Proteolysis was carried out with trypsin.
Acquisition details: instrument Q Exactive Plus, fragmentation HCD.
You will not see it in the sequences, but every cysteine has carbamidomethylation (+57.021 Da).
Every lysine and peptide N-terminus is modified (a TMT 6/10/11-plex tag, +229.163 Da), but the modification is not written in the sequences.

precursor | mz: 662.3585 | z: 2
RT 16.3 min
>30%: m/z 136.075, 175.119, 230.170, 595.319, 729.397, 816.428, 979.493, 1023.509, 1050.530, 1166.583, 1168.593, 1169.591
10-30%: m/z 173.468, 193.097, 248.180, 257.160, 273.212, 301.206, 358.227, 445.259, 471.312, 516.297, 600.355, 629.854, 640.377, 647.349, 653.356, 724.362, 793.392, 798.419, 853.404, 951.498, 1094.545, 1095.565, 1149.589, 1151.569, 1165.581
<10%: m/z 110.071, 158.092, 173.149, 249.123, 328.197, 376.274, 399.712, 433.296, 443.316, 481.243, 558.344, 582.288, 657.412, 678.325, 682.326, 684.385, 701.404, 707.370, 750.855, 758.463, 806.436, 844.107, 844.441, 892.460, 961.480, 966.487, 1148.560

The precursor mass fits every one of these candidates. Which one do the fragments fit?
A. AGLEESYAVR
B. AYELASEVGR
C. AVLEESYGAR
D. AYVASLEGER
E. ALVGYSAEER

AGLEESYAVR, choice A. Per candidate, the matched b and y ions number 15 for A, 4 for B, 5 for C, 4 for D and 4 for E.

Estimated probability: 0.99
Fragment annotation: tag ion (230.170), y1 (175.119), b8 (1050.530), b6 (816.428), y9 (1023.509), Imm-Y (136.075), y5 (595.319), b7 (979.493), b5 (729.397), b4 (600.355), prec-H2O²⁺ (653.356), b9 (1149.589), b6-H2O (798.419), b1 (301.206), y6 (724.362), b3 (471.312), a1 (273.212), y2-NH3 (257.160), y7 (853.404), b2 (358.227), a7 (951.498), y1-NH3 (158.092), a3 (443.316), y8 (966.487), b7-H2O (961.480), y3-NH3 (328.197), a5 (701.404)